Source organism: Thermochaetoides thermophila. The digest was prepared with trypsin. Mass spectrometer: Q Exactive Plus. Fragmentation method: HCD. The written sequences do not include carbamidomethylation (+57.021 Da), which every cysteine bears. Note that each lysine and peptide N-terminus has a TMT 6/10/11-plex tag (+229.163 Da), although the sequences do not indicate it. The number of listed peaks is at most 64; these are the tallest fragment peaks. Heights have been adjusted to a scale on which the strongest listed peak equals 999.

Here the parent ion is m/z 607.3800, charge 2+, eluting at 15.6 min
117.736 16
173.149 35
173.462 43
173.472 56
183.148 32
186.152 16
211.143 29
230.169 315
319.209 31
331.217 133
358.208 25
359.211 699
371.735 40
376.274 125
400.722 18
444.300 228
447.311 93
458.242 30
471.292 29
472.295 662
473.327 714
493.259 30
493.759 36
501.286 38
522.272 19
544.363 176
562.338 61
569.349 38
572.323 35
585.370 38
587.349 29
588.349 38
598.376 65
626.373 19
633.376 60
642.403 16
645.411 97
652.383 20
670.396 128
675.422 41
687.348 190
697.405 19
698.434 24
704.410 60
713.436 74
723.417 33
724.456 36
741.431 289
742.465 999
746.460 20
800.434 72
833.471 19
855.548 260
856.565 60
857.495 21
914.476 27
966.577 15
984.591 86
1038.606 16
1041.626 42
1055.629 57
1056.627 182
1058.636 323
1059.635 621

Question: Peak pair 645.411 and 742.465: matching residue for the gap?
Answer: Subtraction gives 97.054, which matches the residue mass of proline (P) (97.053).

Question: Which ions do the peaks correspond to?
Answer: internal LP-28 = 183.148, internal LP = 211.143, cleaved tag = 230.169, a1 = 331.217, b1 = 359.211, y5(2+) = 371.735, y1 = 376.274, a2 = 444.300, b2 = 472.295, y2 = 473.327, y3 = 544.363, b3 = 569.349, precursor-18(2+) = 598.376, a4 = 642.403, y4 = 645.411, b4-18 = 652.383, b4 = 670.396, a5 = 713.436, b5-18 = 723.417, y5-18 = 724.456, b5 = 741.431, y5 = 742.465, y6 = 855.548

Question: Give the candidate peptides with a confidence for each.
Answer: ELPTAPK, 99%
Probably mixed in: AAEADLNAGAAADAK, charge 3, m/z 606.33; its peaks: y2 = 447.311, b3 = 501.286, y3 = 562.338, b4 = 572.323, y4 = 633.376, b5 = 687.348, y5 = 704.410, b6 = 800.434, b7 = 914.476